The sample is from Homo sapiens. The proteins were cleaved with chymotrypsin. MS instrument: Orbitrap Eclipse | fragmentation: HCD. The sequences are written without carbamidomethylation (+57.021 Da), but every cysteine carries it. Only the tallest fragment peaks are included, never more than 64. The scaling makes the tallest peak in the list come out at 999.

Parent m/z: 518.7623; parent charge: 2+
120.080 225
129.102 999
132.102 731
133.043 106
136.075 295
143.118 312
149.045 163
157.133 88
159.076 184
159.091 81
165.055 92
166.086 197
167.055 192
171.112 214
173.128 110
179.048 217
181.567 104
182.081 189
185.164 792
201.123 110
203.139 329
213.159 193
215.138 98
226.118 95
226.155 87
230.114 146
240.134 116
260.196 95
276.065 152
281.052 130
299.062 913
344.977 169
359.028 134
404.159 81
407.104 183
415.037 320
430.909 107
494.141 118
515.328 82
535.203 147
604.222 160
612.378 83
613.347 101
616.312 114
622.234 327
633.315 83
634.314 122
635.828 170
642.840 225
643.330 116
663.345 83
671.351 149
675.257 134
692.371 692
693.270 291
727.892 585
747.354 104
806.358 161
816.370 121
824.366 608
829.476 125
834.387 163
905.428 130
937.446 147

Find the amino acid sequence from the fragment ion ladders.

Neutral precursor mass: 1035.510 Da, from m/z 518.7623 at charge 2+.

In the y series, reading runs from the C-terminus and begins at water plus a proton (19.018):
y1 132.102: +113.084 = L/I
y2 203.139: +71.037 = A
y ion 824.366: +621.227 = a gap (residues unknown)
y ion 937.446: +113.080 = L/I
Step from the final y ion to the whole peptide (MH+): 99.07 = V

b ions read from the N-terminal end; the starting point is a proton (1.007):
b2 213.159: +212.152 = a gap, perhaps L/I + V
b ion 616.312: +403.153 = a gap (residues unknown)
b ion 747.354: +131.042 = M
b ion 834.387: +87.033 = S
b ion 905.428: +71.041 = A
Last b ion to MH+ minus water: 113.08 = L/I

These singly charged ions give only part of the sequence: VL<gap 403.153>MSAL. Read L as L or I.

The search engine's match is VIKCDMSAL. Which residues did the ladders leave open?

KC[+57.0215]D accounts for the 403.153 gap (calc. 403.153).
Its calculated mass is 1035.509 Da, and the precursor gives 1035.510.

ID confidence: very strong
Annotated peaks: 132.102 -> y1; 133.043 -> C(cam) immonium; 185.164 -> a2; 203.139 -> y2; 213.159 -> b2; 404.159 -> int KCD; 407.104 -> int CDM; 494.141 -> int CDMS; 535.203 -> int KCDM; 616.312 -> b5; 747.354 -> b6; 806.358 -> y7-H2O; 816.370 -> b7-H2O; 824.366 -> y7; 834.387 -> b7; 905.428 -> b8; 937.446 -> y8